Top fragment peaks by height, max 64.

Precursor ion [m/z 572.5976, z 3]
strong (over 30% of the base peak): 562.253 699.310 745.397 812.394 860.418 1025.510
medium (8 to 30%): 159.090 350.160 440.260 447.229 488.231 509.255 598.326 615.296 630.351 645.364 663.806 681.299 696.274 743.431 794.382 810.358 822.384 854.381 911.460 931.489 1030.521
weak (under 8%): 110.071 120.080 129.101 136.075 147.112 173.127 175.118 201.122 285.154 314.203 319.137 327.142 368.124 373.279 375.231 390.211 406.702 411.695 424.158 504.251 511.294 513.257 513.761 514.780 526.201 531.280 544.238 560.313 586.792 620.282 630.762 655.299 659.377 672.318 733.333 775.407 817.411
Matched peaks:
110.071	H immonium
120.080	F immonium
159.090	W immonium
175.118	y1
319.137	int. NGF
350.160	y6^2
406.702	y7^2
447.229	y4
504.251	y9-H2O^2
513.257	y9^2
513.761	y9^2+i
526.201	b5-H2O
544.238	y5-H2O
562.253	y5
586.792	y10^2
615.296	y11^2
663.806	y12-NH3^2
672.318	y12^2
681.299	y6-H2O
699.310	y6
794.382	y7-H2O
812.394	y7
911.460	y8
1025.510	y9
Candidate: EGWNGFNVLHDNASR
Assignment confidence: 99%
Close rivals: none
Modifications: none; Formula: C74H106N24O24; Error: -5.9 ppm; Protein match: 4Fe-4S Mo/W bis-MGD-type domain-containing protein (PPAR00522_LOCUS2517, A0A7S0YAQ0); Position in protein: 238-252; Measured neutral mass: 1714.771 Da; Order not fixed by the main ion series: E1-W3, N12-S14

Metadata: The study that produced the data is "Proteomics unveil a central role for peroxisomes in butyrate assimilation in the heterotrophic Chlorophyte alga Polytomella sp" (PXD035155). Sample: Polytomella sp. SAG 198.80. Sample conditions: strain: SAG 198.80; material: cells; medium: HAP medium with acetate (1 gC/L); time: exponential growth phase. The digesting enzyme was trypsin. Mass spectrometer used: Q Exactive HF.